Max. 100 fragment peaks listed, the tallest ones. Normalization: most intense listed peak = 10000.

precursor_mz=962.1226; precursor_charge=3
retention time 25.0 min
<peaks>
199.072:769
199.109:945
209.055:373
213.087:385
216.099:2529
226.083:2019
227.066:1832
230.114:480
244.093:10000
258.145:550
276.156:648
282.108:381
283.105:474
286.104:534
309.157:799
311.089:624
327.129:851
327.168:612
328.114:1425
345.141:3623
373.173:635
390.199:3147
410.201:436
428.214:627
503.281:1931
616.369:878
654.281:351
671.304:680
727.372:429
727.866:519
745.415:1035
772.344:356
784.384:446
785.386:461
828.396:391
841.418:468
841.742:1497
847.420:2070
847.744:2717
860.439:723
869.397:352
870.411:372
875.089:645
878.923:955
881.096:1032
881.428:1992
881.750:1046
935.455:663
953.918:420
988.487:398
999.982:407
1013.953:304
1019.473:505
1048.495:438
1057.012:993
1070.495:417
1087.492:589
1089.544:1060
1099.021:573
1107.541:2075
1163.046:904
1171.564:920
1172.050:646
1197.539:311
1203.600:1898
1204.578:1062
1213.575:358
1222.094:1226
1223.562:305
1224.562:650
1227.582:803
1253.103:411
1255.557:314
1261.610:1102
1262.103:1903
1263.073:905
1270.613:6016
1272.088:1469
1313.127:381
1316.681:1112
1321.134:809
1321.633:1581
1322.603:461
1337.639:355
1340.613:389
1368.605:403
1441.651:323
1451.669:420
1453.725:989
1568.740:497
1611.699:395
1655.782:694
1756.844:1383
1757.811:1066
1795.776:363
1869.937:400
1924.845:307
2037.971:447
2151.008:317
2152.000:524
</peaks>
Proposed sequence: NETPTQTNEITSDHLNTQDEIINEK
P(correct): 99%
Also possible: none found
Calculated mass: 2883.3370 Da; Intensity explained: 71%; Bonds covered: 22 of 24; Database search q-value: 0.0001; Residues whose order the peaks leave open: N1-E2, E24-K25
Peak assignments:
244.093	b2
1270.613	y22++
345.141	b3
390.199	y3
216.099	a2
1107.541	y19++
226.083	b2-H2O
881.428	y23+++ iso1
503.281	y4
1262.103	y22-NH3++
1203.600	y10
227.066	b2-NH3
1321.633	y23++ iso1
328.114	b3-NH3
1756.844	y15
1222.094	y21++
1316.681	y11
1261.610	y22-H2O++
1089.544	y9
745.415	y6
881.096	y23+++
1057.012	y18++
1453.725	y12
878.923	y15++
199.109	internal-TP
1171.564	y20++
1163.046	y20-NH3++
616.369	y5
327.129	b3-H2O
1321.134	y23++
309.157	internal-PTQ-H2O
860.439	y7
1655.782	y14
671.304	b6
935.455	y16++
276.156	y2
373.173	y3-NH3
428.214	internal-TPTQ
327.168	internal-PTQ
1099.021	y19-NH3++
258.145	y2-H2O
1568.740	y13
230.114	internal-TQ
1048.495	y18-NH3++
727.372	y12++
1070.495	b19++
999.982	y17++
1869.937	y16
988.487	y8
828.396	y14++
870.411	y15-NH3++
1795.776	b16
1213.575	y21-NH3++
772.344	b7
654.281	b6-NH3

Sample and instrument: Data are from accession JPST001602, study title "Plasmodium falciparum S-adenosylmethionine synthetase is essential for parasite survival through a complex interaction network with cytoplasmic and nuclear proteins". Digestion of the proteins employed trypsin. Dissociation method: HCD.